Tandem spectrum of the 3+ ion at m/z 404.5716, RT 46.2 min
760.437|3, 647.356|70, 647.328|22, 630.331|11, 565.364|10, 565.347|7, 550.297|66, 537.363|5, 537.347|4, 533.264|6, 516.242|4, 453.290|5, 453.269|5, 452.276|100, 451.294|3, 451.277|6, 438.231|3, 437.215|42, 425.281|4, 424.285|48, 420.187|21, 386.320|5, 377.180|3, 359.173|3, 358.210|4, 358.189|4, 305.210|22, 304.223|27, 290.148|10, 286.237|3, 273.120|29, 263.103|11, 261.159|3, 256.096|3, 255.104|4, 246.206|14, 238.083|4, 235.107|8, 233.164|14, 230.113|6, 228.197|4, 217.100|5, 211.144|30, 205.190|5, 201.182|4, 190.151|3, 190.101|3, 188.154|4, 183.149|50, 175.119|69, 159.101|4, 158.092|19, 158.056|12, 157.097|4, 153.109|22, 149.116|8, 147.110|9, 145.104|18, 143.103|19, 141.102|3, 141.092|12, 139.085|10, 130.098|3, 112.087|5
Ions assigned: 175.119 [y1], 290.148 [y2], 437.215 [y3], 550.297 [y4], 647.356 [y5], 760.437 [y6], 452.276 [b1], 565.364 [b2], 158.092 [y1-NH3], 273.120 [y2-NH3], 420.187 [y3-NH3], 533.264 [y4-NH3], 630.331 [y5-NH3], 424.285 [a1], 537.363 [a2], 183.149 [int(LP-CO)], 211.144 [int(LP)], 233.164 [int(LF-CO)], 235.107 [int(FD-CO)], 261.159 [int(LF)], 263.103 [int(FD)], 358.210 [int(PLF)], 112.087 [R-NH3 immonium]
Proposed peptide: [iTRAQ8plex]-FLPLFDR
Confidence in the match: 0.99
Runners-up: none
Mods: an iTRAQ 8-plex tag on the N-terminus
Mass error: -7.2 ppm
Explained intensity: 67%
Taxon: Felis catus
Order taken from the database: none

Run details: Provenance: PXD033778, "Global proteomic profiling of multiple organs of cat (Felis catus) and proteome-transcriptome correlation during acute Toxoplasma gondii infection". Sample from Felis catus. Sample conditions: time: 7 days post-infection. Protease for the digest: trypsin. Recorded on TripleTOF 5600.